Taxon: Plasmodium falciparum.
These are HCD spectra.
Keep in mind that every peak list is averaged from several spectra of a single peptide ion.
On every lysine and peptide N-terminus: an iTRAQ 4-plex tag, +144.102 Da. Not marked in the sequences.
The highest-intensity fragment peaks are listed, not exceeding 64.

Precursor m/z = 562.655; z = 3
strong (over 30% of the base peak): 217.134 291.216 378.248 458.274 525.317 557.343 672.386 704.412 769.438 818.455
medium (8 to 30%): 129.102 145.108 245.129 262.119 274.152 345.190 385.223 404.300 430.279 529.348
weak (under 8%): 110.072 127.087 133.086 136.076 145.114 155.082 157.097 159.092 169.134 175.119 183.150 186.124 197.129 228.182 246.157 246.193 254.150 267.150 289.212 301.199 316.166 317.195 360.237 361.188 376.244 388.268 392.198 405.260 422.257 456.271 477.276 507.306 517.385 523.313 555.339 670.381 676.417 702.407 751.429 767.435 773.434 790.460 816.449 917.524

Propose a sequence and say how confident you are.
1) EALVFNVPFFSK, firm

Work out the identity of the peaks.
mz,ion
291.216,y1+
378.248,y2+
525.317,y3+
672.386,y4+
769.438,y5+
385.223,y5++
274.152,b1+
345.190,b2+
458.274,b3+
557.343,b4+
704.412,b5+
818.455,b6+
917.524,b7+
360.237,y2-H2O+
507.306,y3-H2O+
751.429,y5-H2O+
246.157,a1+
317.195,a2+
430.279,a3+
529.348,a4+
676.417,a5+
790.460,a6+
169.134,internal VP-CO
197.129,internal VP
217.134,internal PF-CO
245.129,internal PF
262.119,internal FN
361.188,internal VFN
392.198,internal PFF
145.108,whole tag